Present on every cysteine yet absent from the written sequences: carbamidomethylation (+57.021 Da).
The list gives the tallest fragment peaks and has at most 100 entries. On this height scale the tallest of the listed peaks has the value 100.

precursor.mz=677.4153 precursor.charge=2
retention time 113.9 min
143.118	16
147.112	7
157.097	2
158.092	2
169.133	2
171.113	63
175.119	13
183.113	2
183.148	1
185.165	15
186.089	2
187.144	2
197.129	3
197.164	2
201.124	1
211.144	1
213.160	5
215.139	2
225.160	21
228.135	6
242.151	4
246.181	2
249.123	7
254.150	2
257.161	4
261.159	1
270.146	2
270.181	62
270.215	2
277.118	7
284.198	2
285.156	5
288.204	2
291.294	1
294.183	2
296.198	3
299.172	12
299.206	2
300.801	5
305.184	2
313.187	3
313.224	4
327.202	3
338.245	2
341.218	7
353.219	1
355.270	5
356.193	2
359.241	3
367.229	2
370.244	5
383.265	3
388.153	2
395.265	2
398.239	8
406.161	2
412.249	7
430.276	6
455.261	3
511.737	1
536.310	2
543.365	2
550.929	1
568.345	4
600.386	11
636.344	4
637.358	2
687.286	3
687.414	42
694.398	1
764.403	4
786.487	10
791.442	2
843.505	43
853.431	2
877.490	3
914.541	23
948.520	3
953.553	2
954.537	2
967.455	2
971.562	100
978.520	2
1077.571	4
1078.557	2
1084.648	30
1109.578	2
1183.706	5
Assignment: VAVIGAGVSGLAAIR, probability 99%
PTMs: none; Chemical formula: C60H108N18O17; Intensity explained: 75%; Bond coverage: 13 of 14; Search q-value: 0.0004; Protein match: Flavin-containing monooxygenase 3 (Fmo3, Q9EQ76); Measured neutral mass: 1352.816 Da
Peak labels: 175.119 -> y1, 288.204 -> y2, 359.241 -> y3, 430.276 -> y4, 543.365 -> y5, 600.386 -> y6, 687.414 -> y7, 786.487 -> y8, 843.505 -> y9, 914.541 -> y10, 971.562 -> y11, 1084.648 -> y12, 1183.706 -> y13, 171.113 -> b2, 270.181 -> b3, 383.265 -> b4, 568.345 -> b7, 158.092 -> y1-17, 953.553 -> y11-18, 954.537 -> y11-17, 143.118 -> a2, 355.270 -> a4, 157.097 -> internal GV, 185.165 -> internal VI-28, 186.089 -> internal GAG, 213.160 -> internal VI, 228.135 -> internal AGV, 242.151 -> internal IGA, 284.198 -> internal AVI, 285.156 -> internal GAGV, 299.172 -> internal IGAG, 313.187 -> internal GLAA, 341.218 -> internal AVIG

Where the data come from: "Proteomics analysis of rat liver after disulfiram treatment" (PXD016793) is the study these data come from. The sample derives from Rattus norvegicus. Sample details: strain: Sprague-Dawley; material: liver; treatment: none (standard diet alone); dose: 0 mg/kg body weight; medium: standard diet; time: 12 weeks. The proteins had been digested by trypsin. The measurements used Q Exactive as the mass spectrometer and HCD for fragmentation.